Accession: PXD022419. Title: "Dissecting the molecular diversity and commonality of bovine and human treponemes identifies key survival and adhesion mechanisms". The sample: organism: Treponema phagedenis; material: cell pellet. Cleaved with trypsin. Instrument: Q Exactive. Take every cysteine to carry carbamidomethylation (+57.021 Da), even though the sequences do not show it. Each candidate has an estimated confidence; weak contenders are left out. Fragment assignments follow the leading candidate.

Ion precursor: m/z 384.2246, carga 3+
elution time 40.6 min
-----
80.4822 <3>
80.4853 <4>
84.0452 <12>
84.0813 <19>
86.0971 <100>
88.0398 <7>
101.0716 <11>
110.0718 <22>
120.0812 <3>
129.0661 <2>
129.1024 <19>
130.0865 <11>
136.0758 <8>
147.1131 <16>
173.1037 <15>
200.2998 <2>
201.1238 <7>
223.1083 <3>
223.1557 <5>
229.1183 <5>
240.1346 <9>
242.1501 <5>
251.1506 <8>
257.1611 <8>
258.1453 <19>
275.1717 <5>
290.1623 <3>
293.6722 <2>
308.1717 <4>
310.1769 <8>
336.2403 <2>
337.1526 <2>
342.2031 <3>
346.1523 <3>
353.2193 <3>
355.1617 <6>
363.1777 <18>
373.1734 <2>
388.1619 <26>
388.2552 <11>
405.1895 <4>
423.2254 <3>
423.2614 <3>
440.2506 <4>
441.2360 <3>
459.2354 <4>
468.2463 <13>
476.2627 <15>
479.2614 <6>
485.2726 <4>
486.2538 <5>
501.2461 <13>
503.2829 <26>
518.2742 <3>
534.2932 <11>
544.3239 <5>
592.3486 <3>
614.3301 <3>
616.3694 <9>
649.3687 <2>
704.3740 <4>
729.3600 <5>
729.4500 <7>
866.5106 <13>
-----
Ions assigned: [(147.1131, "y1 +K"), (275.1717, "y2 +Q"), (388.2552, "y3 +L"), (503.2829, "y4 +D"), (616.3694, "y5 +I"), (729.4500, "y6 +I"), (866.5106, "y7 +H"), (129.1024, "y1-H2O"), (130.0865, "y1-NH3"), (258.1453, "y2-NH3"), (485.2726, "y4-H2O"), (486.2538, "y4-NH3"), (405.1895, "b4-NH3"), (518.2742, "b5-NH3"), (257.1611, "a3"), (201.1238, "internal ID-CO"), (223.1557, "internal IH-CO"), (229.1183, "internal ID"), (242.1501, "internal LQ"), (251.1506, "internal IH"), (308.1717, "internal GIH"), (342.2031, "internal IID"), (479.2614, "internal HIID"), (84.0452, "Imm-Q-NH3"), (84.0813, "Imm-K-NH3"), (86.0971, "Imm-L/I"), (88.0398, "Imm-D"), (101.0716, "Imm-Q"), (110.0718, "Imm-H")]
Peptide: NGIHIIDLQK 0.99
Modifications: none
Molecular formula: C51H87N15O15
Calculated monoisotopic mass: 1149.6506 Da
Share of listed intensity explained: 64%
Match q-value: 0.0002
Neutral mass: 1149.652 Da
Order not fixed by the main ion series: N1-I3